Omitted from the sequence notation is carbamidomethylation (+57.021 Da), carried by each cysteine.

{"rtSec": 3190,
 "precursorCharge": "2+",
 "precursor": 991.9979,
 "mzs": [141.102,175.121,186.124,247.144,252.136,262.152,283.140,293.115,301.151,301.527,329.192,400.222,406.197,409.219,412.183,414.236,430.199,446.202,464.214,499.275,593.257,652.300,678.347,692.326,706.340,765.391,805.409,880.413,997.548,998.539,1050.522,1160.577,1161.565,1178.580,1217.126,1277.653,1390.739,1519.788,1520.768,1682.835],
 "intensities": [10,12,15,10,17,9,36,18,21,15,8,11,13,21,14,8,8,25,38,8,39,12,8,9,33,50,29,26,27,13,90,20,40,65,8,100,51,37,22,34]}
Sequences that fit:
1. DGKYEIVQGLDINEFSR, secure, 99%
PTMs: none | Calculated monoisotopic mass: 1981.9745 Da | Precursor mass error: +3.4 ppm | Explained intensity: 82% | Protein: Malate dehydrogenase (mdh, A0ABY6IAB7) | Observed mass: 1981.981 Da | Order not shown by the fragments: D1-K3, G9-L10, N13-E14
Ion assignments: 175.121 (y1), 186.124 (internal-GK), 262.152 (y2), 283.140 (b3-H2O), 293.115 (internal-YE), 301.151 (b3), 406.197 (internal-YEI), 409.219 (y3), 446.202 (b4-H2O), 464.214 (b4), 593.257 (b5), 652.300 (y5), 678.347 (a6), 706.340 (b6), 765.391 (y6), 805.409 (b7), 880.413 (y7), 1050.522 (y9), 1160.577 (y10-H2O), 1161.565 (y10-NH3), 1178.580 (y10), 1277.653 (y11), 1390.739 (y12), 1519.788 (y13), 1682.835 (y14)

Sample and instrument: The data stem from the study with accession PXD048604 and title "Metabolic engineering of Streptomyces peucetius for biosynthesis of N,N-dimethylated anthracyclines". Sample organism: Streptomyces peucetius subsp. caesius. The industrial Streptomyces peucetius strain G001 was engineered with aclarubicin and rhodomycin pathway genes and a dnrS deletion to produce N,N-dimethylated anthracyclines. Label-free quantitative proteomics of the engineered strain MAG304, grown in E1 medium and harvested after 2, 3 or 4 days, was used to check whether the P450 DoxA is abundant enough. The peptides come from proteins digested with trypsin. Note that the data were acquired on Q Exactive HF with HCD fragmentation.